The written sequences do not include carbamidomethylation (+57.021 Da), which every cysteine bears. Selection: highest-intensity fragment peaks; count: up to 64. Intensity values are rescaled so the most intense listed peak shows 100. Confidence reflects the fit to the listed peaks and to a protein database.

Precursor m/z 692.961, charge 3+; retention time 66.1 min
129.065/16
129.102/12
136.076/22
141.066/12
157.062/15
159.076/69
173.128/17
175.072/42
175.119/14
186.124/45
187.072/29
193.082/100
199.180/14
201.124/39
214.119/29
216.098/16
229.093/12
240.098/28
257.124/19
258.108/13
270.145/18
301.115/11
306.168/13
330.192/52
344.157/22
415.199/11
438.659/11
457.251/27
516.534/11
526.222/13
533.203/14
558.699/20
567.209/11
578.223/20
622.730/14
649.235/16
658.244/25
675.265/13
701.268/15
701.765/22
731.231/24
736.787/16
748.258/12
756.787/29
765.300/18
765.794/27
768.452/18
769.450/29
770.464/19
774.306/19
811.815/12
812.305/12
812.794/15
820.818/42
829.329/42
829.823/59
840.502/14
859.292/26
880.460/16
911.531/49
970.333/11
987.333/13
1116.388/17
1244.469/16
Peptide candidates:
  DANNYEQQEQASQQILSS with an aluminium ion in place of three protons (+23.958 Da); the site is not settled 90%
What each peak is: [(136.076, "imm. Y"), (159.076, "a2"), (175.072, "y2-18"), (187.072, "b2"), (193.082, "y2"), (301.115, "b3"), (306.168, "y3"), (344.157, "internal-SQQ"), (578.223, "b5"), (731.231, "b6"), (859.292, "b7"), (987.333, "b8"), (1116.388, "b9")]

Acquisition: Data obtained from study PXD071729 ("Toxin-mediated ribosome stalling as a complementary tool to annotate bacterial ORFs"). The sample material stems from Mycobacterium tuberculosis H37Rv. Cleavage enzyme: trypsin. The peptides were measured on Orbitrap Eclipse.